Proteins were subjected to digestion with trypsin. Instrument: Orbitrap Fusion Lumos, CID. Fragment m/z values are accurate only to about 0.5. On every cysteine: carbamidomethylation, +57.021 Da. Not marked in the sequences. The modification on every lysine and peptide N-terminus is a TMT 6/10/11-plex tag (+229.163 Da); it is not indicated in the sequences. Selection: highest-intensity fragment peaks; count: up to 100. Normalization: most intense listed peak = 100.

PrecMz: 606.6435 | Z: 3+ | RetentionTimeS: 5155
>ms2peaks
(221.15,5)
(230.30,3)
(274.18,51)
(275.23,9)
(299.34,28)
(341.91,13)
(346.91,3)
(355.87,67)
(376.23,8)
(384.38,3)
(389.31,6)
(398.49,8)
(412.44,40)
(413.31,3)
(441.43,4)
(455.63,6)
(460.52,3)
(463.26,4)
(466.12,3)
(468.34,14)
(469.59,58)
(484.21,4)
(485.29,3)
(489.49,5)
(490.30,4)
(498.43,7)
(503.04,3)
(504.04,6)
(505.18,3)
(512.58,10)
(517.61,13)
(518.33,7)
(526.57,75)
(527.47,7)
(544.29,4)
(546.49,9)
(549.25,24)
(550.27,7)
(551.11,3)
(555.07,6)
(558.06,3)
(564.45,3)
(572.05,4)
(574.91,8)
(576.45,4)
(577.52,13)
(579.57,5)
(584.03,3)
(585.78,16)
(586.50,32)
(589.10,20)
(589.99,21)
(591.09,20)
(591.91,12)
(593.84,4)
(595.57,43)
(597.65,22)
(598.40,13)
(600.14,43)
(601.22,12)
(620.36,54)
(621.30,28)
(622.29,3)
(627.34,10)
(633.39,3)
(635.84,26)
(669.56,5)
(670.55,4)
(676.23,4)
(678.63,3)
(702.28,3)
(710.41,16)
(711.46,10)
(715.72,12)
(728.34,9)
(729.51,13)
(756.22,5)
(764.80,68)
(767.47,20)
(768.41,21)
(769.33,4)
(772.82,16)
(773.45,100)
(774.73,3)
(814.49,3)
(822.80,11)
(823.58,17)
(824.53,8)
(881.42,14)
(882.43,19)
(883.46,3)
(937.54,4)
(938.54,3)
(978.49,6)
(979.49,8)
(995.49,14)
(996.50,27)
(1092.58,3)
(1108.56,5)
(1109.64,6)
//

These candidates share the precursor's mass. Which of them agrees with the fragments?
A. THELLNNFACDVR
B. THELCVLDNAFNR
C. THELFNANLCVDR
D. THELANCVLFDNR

Choice A, THELLNNFACDVR. Tally of matched b and y ions: 28 for A, 11 for B, 15 for C and 11 for D.

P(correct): 0.99
Assigned peaks: 274.18 (y(2)) | 389.31 (y(3)) | 549.25 (y(4)) | 620.36 (y(5)) | 767.47 (y(6)) | 384.38 (y(6)++) | 881.42 (y(7)) | 441.43 (y(7)++) | 995.49 (y(8)) | 498.43 (y(8)++) | 1108.56 (y(9)) | 555.07 (y(9)++) | 468.34 (b(2)) | 299.34 (b(3)++) | 710.41 (b(4)) | 355.87 (b(4)++) | 823.58 (b(5)) | 412.44 (b(5)++) | 937.54 (b(6)) | 469.59 (b(6)++) | 526.57 (b(7)++) | 600.14 (b(8)++) | 635.84 (b(9)++) | 715.72 (b(10)++) | 772.82 (b(11)++) | 822.80 (b(12)++) | 550.27 (y(4) isotope) | 621.30 (y(5) isotope) | 824.53 (b(5) isotope) | 938.54 (b(6) isotope)